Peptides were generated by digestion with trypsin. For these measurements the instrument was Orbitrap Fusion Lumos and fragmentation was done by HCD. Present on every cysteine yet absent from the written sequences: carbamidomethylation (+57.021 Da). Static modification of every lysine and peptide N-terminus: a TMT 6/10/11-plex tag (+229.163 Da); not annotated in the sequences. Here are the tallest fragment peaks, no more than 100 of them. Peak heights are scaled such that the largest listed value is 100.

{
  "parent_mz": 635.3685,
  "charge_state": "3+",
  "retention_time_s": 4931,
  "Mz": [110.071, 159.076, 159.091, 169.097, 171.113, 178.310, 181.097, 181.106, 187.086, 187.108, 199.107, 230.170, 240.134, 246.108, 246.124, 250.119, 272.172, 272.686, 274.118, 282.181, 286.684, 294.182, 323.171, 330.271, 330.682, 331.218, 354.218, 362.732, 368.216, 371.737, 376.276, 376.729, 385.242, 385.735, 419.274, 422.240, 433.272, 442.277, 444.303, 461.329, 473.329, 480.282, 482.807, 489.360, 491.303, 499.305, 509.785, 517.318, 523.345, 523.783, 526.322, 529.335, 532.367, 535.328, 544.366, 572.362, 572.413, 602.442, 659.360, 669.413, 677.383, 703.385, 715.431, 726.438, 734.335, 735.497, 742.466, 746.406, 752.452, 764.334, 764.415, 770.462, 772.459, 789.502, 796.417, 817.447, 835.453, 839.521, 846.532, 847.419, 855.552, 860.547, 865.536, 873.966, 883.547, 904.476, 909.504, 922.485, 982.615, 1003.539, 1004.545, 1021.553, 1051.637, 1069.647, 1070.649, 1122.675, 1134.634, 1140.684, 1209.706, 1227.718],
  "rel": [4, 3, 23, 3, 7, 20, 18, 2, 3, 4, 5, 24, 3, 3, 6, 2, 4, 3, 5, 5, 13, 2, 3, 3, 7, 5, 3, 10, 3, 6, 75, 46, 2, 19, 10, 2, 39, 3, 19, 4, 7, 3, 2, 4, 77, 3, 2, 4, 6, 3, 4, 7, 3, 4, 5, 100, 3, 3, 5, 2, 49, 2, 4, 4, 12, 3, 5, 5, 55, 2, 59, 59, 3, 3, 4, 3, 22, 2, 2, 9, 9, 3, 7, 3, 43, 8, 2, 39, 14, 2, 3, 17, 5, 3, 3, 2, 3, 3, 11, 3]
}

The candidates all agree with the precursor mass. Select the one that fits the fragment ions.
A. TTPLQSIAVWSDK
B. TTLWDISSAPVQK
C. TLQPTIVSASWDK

(C)

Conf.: very high, 99%
Annotation: {"b3": 572.362, "y2": 491.303, "y1": 376.276, "b5": 770.462, "y4": 764.415, "b5-H2O": 752.452, "y3": 677.383, "b6": 883.547, "y6": 922.485, "intact tag": 230.170, "immonium W": 159.091, "y5": 835.453, "b2": 444.303, "internal PT-H2O": 181.097, "y7": 1021.553, "b7": 982.615, "b10-H2O": 1209.706, "a6": 855.552, "y6-H2O": 904.476, "b6-H2O": 865.536, "internal PT-CO": 171.113, "y3-NH3++": 330.682, "internal SW-CO": 246.124, "y4-H2O": 746.406, "b8-H2O": 1051.637, "internal SW": 274.118, "a5": 742.466, "a3": 544.366, "internal PT": 199.107, "b1": 331.218, "internal VS": 187.108, "b8 13C": 1070.649, "internal VS-H2O": 169.097, "internal SAS": 246.108, "b9": 1140.684, "internal SA": 159.076, "b8": 1069.647, "b10": 1227.718, "y8": 1134.634, "y5-H2O": 817.447, "b4": 669.413, "y7-H2O": 1003.539, "b9-H2O": 1122.675}